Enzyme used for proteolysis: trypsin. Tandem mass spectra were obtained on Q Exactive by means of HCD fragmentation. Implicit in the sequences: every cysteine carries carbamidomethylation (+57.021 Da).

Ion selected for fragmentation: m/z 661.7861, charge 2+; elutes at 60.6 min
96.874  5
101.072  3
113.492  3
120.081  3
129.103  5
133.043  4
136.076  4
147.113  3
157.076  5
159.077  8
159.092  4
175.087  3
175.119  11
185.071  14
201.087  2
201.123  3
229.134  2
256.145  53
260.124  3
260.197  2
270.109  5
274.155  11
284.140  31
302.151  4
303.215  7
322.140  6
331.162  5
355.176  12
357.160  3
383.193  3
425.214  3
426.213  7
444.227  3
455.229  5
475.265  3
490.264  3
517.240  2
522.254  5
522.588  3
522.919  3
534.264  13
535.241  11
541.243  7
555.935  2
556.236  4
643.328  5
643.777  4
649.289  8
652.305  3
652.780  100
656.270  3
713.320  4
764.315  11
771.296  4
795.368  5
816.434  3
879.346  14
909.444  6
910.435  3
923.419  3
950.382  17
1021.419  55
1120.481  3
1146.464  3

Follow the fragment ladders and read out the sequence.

Neutral mass 1321.558 Da (precursor m/z 661.7861, 2+).

y ions: C-terminus first, starting mass water plus a proton (19.018):
y1 175.119: +156.101 = R
y ion 534.264: +359.145 = an unresolved gap
y ion 649.289: +115.025 = D
y ion 764.315: +115.026 = D
y ion 879.346: +115.031 = D
y ion 950.382: +71.036 = A
y ion 1021.419: +71.037 = A
y ion 1120.481: +99.062 = V
The gap from the last y ion to the whole peptide (MH+) is 202.08, which corresponds to a gap that may be A + M, or T + T (this step gives no order)

b series | from N-terminus | start H+ (1.007):
b ion 302.151: +301.144 = an unresolved gap
b ion 444.227: +142.076 = a mass that would fit A + A

Putting the steps together: [202.08]VAADDD[359.145]R. This is not a full sequence.

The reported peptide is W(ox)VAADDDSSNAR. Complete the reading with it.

202.08 Da is W(ox), whose residues add up to 202.074.
359.145 Da is SSNA, whose residues add up to 359.144.
Peptide mass: 1321.553 Da (calculated).

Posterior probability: 90%
Marked peaks: [(159.092, "imm. W"), (175.087, "a1"), (175.119, "y1"), (229.134, "y2-NH3"), (274.155, "a2"), (284.140, "b2-H2O"), (302.151, "b2"), (355.176, "b3-H2O"), (426.213, "b4-H2O"), (444.227, "b4"), (517.240, "y5-NH3"), (534.264, "y5"), (541.243, "b5-H2O"), (649.289, "y6"), (652.780, "prec-H2O^2"), (656.270, "b6-H2O"), (764.315, "y7"), (771.296, "b7-H2O"), (879.346, "y8"), (950.382, "y9"), (1021.419, "y10"), (1120.481, "y11")]